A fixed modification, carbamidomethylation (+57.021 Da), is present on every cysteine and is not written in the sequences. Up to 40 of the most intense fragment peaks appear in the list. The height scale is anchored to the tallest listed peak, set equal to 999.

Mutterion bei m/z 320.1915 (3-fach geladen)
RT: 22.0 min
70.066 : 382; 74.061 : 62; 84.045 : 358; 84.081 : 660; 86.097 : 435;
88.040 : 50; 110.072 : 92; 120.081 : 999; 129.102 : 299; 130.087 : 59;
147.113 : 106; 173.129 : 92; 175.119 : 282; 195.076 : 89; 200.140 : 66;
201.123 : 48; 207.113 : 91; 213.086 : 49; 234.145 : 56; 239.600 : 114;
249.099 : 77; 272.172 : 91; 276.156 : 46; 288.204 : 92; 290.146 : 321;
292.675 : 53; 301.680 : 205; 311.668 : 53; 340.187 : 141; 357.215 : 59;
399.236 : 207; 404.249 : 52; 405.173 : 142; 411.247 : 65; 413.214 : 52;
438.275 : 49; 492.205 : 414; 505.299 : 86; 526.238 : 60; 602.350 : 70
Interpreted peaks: 70.066 -> immonium P | 74.061 -> y1++ | 84.045 -> immonium E-H2O | 84.081 -> immonium K-NH3 | 86.097 -> immonium L/I | 88.040 -> immonium D | 129.102 -> y1-H2O | 130.087 -> y1-NH3 | 147.113 -> y1 | 276.156 -> y2 | 292.675 -> y5-H2O++ | 301.680 -> y5++ | 340.187 -> b3-NH3 | 357.215 -> b3 | 404.249 -> y3 | 505.299 -> y4 | 602.350 -> y5
Shortlist:
- KLDPTKEK	99%
Molecular formula: C42H75N11O14; Theoretical neutral mass: 957.5495 Da; Precursor mass error: +3.3 ppm; Share of listed intensity explained: 46%; Bond coverage: 5 of 7; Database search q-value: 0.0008; Protein: 28S rRNA (cytosine(4447)-C(5))-methyltransferase (NOP2, P46087); Organism: Homo sapiens; Measured neutral mass: 957.553 Da

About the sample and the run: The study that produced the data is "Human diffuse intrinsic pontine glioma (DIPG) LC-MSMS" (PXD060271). The sample was sourced from Homo sapiens. Enzymatic digestion was performed using trypsin. Spectra were acquired by HCD fragmentation; the instrument was Q Exactive HF.